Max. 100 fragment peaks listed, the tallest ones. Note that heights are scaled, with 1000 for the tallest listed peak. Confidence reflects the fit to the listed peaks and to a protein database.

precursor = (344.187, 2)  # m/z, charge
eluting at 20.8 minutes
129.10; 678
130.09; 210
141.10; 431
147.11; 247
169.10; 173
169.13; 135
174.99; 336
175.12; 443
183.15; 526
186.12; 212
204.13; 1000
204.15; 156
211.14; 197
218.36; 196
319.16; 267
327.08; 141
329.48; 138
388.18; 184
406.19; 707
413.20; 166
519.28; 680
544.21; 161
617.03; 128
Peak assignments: 129.10 -> y1-H2O; 130.09 -> y1-NH3; 141.10 -> a2; 147.11 -> y1; 169.10 -> b2; 183.15 -> internal PL-CO; 186.12 -> y2-H2O; 204.13 -> y2; 211.14 -> internal PL; 319.16 -> y3; 388.18 -> y4-H2O; 406.19 -> y4; 519.28 -> y5
Best hit: APLSDGK
ID confidence: almost certain
Modified residues: none | Chemical formula: C29H50N8O11 | Theoretical neutral mass: 686.3599 Da | Intensity explained: 73% | Bonds covered: 5 of 6 | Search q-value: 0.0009 | Peptide ends: one end was not made by the enzyme | Order not fixed by the main ion series: A1-P2

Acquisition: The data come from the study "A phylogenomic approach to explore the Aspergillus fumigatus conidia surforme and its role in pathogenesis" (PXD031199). Experimental condition: material: conidial surface peptides (trypsin shaving); medium: potato dextrose agar. Proteolysis: trypsin. Run on Q Exactive HF.